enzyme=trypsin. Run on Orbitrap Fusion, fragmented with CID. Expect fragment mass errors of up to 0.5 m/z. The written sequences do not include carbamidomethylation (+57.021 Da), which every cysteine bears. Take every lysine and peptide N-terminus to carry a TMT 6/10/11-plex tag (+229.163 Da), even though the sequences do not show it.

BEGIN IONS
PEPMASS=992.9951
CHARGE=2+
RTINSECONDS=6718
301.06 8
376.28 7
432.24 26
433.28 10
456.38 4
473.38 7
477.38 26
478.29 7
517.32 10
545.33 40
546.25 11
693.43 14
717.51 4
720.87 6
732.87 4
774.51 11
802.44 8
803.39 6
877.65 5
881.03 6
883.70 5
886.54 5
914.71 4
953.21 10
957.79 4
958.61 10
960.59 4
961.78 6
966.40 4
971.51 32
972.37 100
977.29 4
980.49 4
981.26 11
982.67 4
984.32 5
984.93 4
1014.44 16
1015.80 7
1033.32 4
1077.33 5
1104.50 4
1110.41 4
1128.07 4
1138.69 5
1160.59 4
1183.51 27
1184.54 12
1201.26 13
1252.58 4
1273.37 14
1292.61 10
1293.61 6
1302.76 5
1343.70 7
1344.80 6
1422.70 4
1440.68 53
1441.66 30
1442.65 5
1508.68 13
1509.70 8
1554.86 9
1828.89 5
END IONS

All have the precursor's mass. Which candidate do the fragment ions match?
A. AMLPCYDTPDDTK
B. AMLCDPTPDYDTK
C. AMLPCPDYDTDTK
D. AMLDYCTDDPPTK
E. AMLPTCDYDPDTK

Option C, AMLPCPDYDTDTK. b and y ions with a match: 11 for A, 8 for B, 15 for C, 8 for D and 9 for E.

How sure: 0.99
Labelled peaks: 376.28 y_1+, 477.38 y_2+, 693.43 y_4+, 971.51 y_6+, 1183.51 y_8+, 1343.70 y_9+, 1440.68 y_10+, 720.87 y_10++, 432.24 b_2+, 545.33 b_3+, 802.44 b_5+, 1014.44 b_7+, 1292.61 b_9+, 1508.68 b_11+, 1422.70 y_10-H2O+, 1160.59 b_8-NH3+, 517.32 a_3+, 774.51 a_5+, 433.28 b_2+ 13C, 478.29 y_2+ 13C, 546.25 b_3+ 13C, 1184.54 y_8+ 13C, 1293.61 b_9+ 13C, 1344.80 y_9+ 13C, 1441.66 y_10+ 13C, 1509.70 b_11+ 13C